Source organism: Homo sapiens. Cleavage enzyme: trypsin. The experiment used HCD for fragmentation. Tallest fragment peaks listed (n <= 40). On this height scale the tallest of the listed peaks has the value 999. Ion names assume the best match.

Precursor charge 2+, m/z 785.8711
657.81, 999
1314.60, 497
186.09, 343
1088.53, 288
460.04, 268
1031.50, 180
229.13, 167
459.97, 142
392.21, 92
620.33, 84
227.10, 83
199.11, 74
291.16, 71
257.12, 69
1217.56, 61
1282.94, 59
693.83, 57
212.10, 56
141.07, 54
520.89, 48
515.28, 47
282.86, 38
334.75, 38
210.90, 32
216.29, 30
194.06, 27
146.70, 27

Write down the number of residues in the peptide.
A total of 17 residues.

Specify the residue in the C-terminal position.
The residue is lysine (K).

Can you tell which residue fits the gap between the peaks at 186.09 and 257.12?
They sit 71.03 apart, and that matches alanine (A) (residue mass 71.04).

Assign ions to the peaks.
y3 = 291.16, y4 = 392.21, y6 = 620.33, y10 = 1031.50, y11 = 1088.53, y12 = 1217.56, y13 = 1314.60, y13++ = 657.81, b3 = 186.09, b4 = 257.12, a4 = 229.13, int. PE-CO = 199.11, int. PN = 212.10, int. PE = 227.10

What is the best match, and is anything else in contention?
- GGAAPEGPNEAEVTSGK [99%]

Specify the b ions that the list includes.
b3 and b4.

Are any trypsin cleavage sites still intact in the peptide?
There are none.